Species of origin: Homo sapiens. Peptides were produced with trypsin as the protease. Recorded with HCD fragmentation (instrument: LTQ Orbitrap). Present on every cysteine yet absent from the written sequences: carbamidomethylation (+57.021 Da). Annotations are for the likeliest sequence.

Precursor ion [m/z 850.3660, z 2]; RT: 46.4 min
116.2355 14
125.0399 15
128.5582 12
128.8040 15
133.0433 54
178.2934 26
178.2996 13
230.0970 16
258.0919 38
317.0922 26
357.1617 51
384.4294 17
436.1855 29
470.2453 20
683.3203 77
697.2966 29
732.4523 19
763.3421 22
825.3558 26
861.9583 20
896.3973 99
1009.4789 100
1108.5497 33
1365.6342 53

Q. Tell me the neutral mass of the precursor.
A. Evaluating 2 × (m/z − 1.00728) gives 1698.717 Da.

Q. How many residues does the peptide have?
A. Peptide length = 14 residues.

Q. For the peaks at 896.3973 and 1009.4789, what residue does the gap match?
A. Observed difference: 113.0816. Matching residue: leucine or isoleucine (L/I). Residue mass: 113.0841.

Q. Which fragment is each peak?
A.
Imm-C(cam) 133.0433
internal CP-CO 230.0970
internal CP 258.0919
b3-H2O+ 317.0922
internal PCV 357.1617
y3+ 436.1855
internal PCVI 470.2453
y11++ 683.3203
y5+ 697.2966
y12++ 763.3421
y6+ 825.3558
y7+ 896.3973
y8+ 1009.4789
y9+ 1108.5497
y11+ 1365.6342

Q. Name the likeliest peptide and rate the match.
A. SSCPCVIAQNFCEK
Reliability: confident, 99%

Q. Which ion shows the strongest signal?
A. The ion at m/z 1009.4789 is y8+, corresponding to the last 8 residues (IAQNFCEK), charge 1+.

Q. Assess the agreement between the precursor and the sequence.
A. Calculated m/z 850.3655 implies an error of +0.6 ppm.

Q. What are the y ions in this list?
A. y3, y5, y6, y7, y8, y9, y11 and y12.